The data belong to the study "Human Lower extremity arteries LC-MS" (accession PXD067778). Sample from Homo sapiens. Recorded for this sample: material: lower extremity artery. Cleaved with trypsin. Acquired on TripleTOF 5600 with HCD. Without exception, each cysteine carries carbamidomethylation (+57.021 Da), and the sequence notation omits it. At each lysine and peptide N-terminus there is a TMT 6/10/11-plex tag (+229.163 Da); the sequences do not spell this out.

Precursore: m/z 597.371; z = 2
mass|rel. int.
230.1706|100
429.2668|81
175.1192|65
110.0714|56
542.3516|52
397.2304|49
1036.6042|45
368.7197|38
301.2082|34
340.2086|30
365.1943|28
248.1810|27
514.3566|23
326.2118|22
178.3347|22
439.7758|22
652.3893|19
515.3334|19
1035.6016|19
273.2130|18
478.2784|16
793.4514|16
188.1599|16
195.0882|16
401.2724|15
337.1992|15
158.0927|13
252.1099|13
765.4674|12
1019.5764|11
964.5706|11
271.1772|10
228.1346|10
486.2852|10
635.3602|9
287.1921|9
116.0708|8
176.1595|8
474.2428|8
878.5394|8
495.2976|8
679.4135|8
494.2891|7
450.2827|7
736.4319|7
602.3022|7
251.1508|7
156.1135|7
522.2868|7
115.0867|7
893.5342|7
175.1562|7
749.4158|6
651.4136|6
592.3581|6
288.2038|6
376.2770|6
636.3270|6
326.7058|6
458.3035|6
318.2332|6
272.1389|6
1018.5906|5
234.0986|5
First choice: AQIHGGILR (99%)
Formula: C50[13C]4H93N16[15N]O13 | Intensity explained: 66% | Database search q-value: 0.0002 | Protein: Basement membrane-specific heparan sulfate proteoglycan core protein (HSPG2, P98160) | Residues: 1911-1919 | Measured neutral mass: 1192.727 Da | Residues the ladder does not order: none
Explained peaks: 110.0714 = imm H; 158.0927 = y1-NH3; 175.1192 = y1; 195.0882 = internal-HG; 228.1346 = internal-GGI; 230.1706 = intact tag; 251.1508 = internal-IH; 252.1099 = internal-HGG; 271.1772 = y2-NH3; 273.2130 = a1; 288.2038 = y2; 301.2082 = b1; 340.2086 = b4++; 365.1943 = internal-IHGG; 368.7197 = b5++; 397.2304 = b6++; 401.2724 = a2; 429.2668 = b2; 514.3566 = a3; 515.3334 = y5; 542.3516 = b3; 635.3602 = y6-NH3; 651.4136 = a4; 652.3893 = y6; 679.4135 = b4; 736.4319 = b5; 765.4674 = y7; 793.4514 = b6; 893.5342 = y8